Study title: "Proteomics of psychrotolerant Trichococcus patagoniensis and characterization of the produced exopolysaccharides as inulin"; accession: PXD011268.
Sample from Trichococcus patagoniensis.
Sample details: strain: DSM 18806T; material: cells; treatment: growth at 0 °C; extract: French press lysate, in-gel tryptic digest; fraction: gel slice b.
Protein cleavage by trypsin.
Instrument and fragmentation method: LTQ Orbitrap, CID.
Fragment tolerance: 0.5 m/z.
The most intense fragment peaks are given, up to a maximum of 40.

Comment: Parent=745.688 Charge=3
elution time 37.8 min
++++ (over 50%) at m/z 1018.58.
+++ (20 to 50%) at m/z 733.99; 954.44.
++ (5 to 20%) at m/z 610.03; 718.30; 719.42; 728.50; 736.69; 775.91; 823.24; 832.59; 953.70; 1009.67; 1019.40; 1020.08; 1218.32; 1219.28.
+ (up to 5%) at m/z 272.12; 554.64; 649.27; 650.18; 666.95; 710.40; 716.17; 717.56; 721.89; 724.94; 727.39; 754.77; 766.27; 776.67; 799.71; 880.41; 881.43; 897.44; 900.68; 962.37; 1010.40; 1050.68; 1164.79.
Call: AQENEIIQAMEDNDDMKLK
P(correct): 90%
Modified residues: none | Chemical formula: C91H151N25O36S2 | Share of listed intensity explained: 41% | Bond coverage: 4 of 18 | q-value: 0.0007 | Organism: Trichococcus patagoniensis
Annotation:
y12-H2O 2+	710.40
y13 2+	775.91
y14 2+	832.59
y16 2+	954.44
y17-H2O 2+	1009.67
y17 2+	1018.58